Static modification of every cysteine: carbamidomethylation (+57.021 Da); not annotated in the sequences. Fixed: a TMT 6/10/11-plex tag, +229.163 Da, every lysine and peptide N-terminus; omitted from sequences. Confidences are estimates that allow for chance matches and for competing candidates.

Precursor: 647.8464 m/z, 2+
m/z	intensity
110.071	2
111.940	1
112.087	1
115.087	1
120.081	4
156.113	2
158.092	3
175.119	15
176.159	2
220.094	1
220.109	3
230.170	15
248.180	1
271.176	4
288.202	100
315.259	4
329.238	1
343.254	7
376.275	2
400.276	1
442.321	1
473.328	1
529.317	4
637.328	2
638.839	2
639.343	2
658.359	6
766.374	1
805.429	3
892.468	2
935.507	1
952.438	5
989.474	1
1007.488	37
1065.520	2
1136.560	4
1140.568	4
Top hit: IGEEFSDLR, probability 0.99
PTMs: only the fixed ones; Protein match: CoA protein activase (DQK91_20115, A0A6P1ZAP5); Observed mass: 1293.678 Da; Residues whose order the peaks leave open: none
Peak annotations: {"y2": 288.202, "b7": 1007.488, "y1": 175.119, "cleaved tag": 230.170, "b1": 343.254, "b4": 658.359, "y8": 952.438, "y2-NH3": 271.176, "a1": 315.259, "imm(F)": 120.081, "b3": 529.317, "y1-NH3": 158.092, "b5": 805.429, "y5": 637.328, "b6": 892.468, "p-H2O²⁺ 13C": 639.343, "p-H2O²⁺": 638.839, "b2": 400.276, "imm(R-NH3)": 112.087, "y6": 766.374, "b7-H2O": 989.474}

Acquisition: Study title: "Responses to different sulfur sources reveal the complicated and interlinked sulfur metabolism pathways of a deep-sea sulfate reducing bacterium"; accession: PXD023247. The sample under study is from Oceanidesulfovibrio marinus. A sulfate-reducing bacterium isolated from deep-sea cold seep sediment was grown in sulfate-reducing medium with different added sulfur sources (sulfate, thiosulfate, sulfite, sulfide) or incubated in situ at a cold seep versus the laboratory, and its proteome was compared by TMT-labelled quantitative proteomics. The runs are high-pH reverse-phase fractions of a pooled TMT-labelled peptide mixture. Recorded for this sample: run type: fraction series; strain: CS1; material: cells. Protease used: trypsin. For these measurements the instrument was Q Exactive Plus and fragmentation was done by HCD.